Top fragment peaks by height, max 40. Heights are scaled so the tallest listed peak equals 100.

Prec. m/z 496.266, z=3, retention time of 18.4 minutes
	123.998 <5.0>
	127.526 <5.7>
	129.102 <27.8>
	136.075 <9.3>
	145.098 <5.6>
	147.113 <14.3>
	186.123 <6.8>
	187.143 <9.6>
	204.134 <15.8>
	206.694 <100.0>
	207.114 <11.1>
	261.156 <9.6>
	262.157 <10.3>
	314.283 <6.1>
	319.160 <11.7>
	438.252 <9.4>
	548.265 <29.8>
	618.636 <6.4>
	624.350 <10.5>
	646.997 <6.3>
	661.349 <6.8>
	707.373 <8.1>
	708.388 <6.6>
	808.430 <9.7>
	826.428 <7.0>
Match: IDRAPATTITQDGK
Certainty: 0.90
Calculated monoisotopic mass: 1485.7787 Da | Explained intensity: 45% | Bond coverage: 6 of 13 | Observed mass: 1485.776 Da | Residues the ladder does not order: I1-A6, T10-Q11
Fragment assignments: y1 (147.113), y2 (204.134), y3 (319.160), y5 (548.265), y6 (661.349), b6 (624.350), b8 (826.428), y1-H2O (129.102), y2-H2O (186.123), b4-H2O (438.252), b7-H2O (707.373), b8-H2O (808.430)

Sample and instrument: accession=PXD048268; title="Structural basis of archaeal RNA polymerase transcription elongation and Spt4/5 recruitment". Source organism: Pyrococcus furiosus. The sample: material: His-tag affinity eluate from cell lysate; genotype: His-tagged rpoD (RNA polymerase subunit D); treatment: pulldown bait: His-tagged RNA polymerase; time: 12 hours growth; medium: half-strength SME with yeast extract, peptone, pyruvate; setting: 95 °C, anaerobic. The proteins underwent trypsin digestion. Instrument of acquisition: Q Exactive HF.